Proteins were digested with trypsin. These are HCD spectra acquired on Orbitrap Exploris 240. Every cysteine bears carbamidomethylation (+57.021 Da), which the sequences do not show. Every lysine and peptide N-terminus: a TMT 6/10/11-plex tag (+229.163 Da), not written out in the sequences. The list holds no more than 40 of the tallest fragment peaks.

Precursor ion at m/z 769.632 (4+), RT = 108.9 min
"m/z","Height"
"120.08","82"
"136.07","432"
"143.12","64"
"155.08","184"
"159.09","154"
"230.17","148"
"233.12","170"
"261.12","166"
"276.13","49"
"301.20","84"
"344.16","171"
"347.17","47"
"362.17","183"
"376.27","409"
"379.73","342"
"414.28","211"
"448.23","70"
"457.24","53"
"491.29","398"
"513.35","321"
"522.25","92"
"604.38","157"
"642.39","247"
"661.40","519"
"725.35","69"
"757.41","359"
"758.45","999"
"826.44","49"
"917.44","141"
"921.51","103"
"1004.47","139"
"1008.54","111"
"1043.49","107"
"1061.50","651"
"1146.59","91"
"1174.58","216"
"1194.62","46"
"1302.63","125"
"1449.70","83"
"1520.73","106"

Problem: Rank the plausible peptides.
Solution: AIVEDCSGIQFAPYTWSYPGIDK [0.99]

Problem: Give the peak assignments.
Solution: 120.08 (imm(F)) | 136.07 (imm(Y)) | 155.08 (int(PG)) | 159.09 (imm(W)) | 230.17 (whole tag) | 233.12 (int(PY-CO)) | 261.12 (int(PY)) | 276.13 (int(QF)) | 301.20 (b1) | 344.16 (int(PYT-H2O)) | 347.17 (int(QFA)) | 362.17 (int(PYT)) | 376.27 (y1) | 379.73 (y5++) | 414.28 (b2) | 491.29 (y2) | 513.35 (b3) | 604.38 (y3) | 642.39 (b4) | 661.40 (y4) | 757.41 (b5) | 758.45 (y5) | 917.44 (b6) | 921.51 (y6) | 1004.47 (b7) | 1008.54 (y7) | 1043.49 (b8-H2O) | 1061.50 (b8) | 1146.59 (a9) | 1174.58 (b9) | 1194.62 (y8) | 1302.63 (b10) | 1449.70 (b11) | 1520.73 (b12)

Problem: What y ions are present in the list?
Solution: y1, y2, y3, y4, y5, y6, y7 and y8.

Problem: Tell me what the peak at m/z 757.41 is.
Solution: The annotation at m/z 757.41 is b5, which stands for the first 5 residues (AIVED), charge 1+.